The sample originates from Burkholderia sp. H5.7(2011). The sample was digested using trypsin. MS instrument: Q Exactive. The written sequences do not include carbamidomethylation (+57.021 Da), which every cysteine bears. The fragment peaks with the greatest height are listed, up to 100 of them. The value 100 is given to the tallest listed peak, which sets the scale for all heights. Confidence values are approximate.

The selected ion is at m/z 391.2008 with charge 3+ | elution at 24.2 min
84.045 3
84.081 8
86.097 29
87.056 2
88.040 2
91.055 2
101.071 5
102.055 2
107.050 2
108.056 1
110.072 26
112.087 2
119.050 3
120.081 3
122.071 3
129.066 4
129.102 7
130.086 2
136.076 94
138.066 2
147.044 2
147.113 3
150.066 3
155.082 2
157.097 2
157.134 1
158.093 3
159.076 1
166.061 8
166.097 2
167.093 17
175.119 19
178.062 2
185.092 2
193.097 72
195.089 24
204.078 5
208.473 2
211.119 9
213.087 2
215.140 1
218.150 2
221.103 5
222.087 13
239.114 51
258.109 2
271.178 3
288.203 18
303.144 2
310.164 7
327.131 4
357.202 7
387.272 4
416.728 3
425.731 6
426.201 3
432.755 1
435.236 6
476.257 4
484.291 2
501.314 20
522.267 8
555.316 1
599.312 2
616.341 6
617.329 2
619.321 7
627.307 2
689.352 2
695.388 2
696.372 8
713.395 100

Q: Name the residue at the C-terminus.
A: Arginine (R)

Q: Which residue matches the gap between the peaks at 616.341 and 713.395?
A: A gap of 97.054 fits proline (P), residue mass 97.053.

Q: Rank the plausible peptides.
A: GYTHPDNVLR (confident)

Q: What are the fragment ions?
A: 175.119 [y1] | 288.203 [y2] | 387.272 [y3] | 501.314 [y4] | 616.341 [y5] | 713.395 [y6] | 357.202 [y6++] | 425.731 [y7++] | 476.257 [y8++] | 158.093 [y1-NH3] | 271.178 [y2-NH3] | 484.291 [y4-NH3] | 599.312 [y5-NH3] | 695.388 [y6-H2O] | 696.372 [y6-NH3] | 416.728 [y7-H2O++] | 193.097 [a2] | 185.092 [int(PD-CO)] | 211.119 [int(TH-CO)] | 213.087 [int(PD)] | 221.103 [int(TH-H2O)] | 239.114 [int(TH)] | 327.131 [int(PDN)] | 426.201 [int(PDNV)] | 86.097 [L/I immonium] | 87.056 [N immonium] | 88.040 [D immonium] | 110.072 [H immonium] | 112.087 [R-NH3 immonium] | 136.076 [Y immonium]

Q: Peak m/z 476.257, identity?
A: The identity of the m/z 476.257 peak is y8++: the last 8 residues (THPDNVLR), charge 2+.

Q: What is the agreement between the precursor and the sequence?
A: Theoretical m/z 391.2000; mass error +2.0 ppm.

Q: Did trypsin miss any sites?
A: None were missed.

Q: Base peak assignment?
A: m/z 713.395 is due to y6, that is, the last 6 residues (PDNVLR), charge 1+.